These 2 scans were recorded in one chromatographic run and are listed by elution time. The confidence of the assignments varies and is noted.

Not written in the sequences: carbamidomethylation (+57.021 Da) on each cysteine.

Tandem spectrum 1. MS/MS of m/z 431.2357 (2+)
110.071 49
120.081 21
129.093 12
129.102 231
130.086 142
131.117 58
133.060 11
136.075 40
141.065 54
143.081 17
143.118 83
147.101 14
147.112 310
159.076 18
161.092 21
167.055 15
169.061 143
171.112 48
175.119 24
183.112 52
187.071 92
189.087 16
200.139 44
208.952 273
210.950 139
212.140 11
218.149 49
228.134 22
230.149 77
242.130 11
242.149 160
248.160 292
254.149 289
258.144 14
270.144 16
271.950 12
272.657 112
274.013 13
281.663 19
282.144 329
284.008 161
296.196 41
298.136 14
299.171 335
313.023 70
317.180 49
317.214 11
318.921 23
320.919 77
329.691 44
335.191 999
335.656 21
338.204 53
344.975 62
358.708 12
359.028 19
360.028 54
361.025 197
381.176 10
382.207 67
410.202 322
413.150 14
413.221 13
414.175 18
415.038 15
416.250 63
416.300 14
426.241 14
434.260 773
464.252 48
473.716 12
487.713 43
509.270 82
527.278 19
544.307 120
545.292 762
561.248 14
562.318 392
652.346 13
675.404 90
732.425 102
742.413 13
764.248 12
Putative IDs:
1. EGLQVSTK - 70%
2. Q[Deamidated]GLQVSTK - 20%
More than one peptide fits the precursor and some of the fragments.
Annotated peaks under the best match: y3 (335.19), y4 (434.26), y5-NH3 (545.29), y5 (562.32), internal-GLQ (299.17), b3-H2O (282.14), b4-H2O (410.20), y1 (147.11), y2 (248.16), y1-H2O (129.10), internal-LQ (242.15), b2-H2O (169.06), y1-NH3 (130.09), y5-H2O (544.31), y5-H2O²⁺ (272.66), y7 (732.43), b2 (187.07), y6 (675.40), internal-GL-CO (143.12), b5-H2O (509.27), y2-H2O (230.15), y4-H2O (416.25), y6²⁺ (338.20), y3-H2O (317.18), internal-GL (171.11), internal-QV-CO (200.14), y6-NH3²⁺ (329.69), internal-QV (228.13), internal-ST-CO (161.09), b5 (527.28), y5²⁺ (281.66), a2 (159.08), internal-ST (189.09)

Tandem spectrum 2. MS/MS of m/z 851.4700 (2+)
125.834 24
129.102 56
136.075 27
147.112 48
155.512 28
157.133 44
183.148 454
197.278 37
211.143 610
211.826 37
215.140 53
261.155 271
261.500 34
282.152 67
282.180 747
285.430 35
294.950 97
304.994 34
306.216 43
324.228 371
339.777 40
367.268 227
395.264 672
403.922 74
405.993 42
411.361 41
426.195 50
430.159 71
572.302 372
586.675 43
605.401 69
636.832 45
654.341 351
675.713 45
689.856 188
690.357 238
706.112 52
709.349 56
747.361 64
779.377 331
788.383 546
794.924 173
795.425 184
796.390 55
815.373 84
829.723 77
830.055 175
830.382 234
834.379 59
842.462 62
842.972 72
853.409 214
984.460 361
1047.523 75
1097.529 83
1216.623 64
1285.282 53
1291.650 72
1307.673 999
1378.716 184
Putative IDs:
1. LPIAPLIMGSHPVDNK - 99%
Molecular formula: C77H128N20O21S
Matched intensity: 74%
Order not shown by the fragments: P5-L6, S10-H11, P12-D14
Annotated peaks: y12 (1307.67), internal-PIA (282.18), b4 (395.26), b2 (211.14), a2 (183.15), y5 (572.30), b3 (324.23), y9 (984.46), y12²⁺ (654.34), y7-NH3 (779.38), y2 (261.16), y13²⁺ M+1 (690.36), a4 (367.27), y8 (853.41), y13²⁺ (689.86), y15²⁺ M+1 (795.43), y13 (1378.72), y15²⁺ (794.92), y10 (1097.53), b6 (605.40), prec-H2O²⁺ (842.46), y1-H2O (129.10), y7 (796.39), internal-PVDN (426.20), y1 (147.11), b3-H2O (306.22)

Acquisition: This one is from Homo sapiens. The proteins had been digested by trypsin. Fragmentation was done with HCD.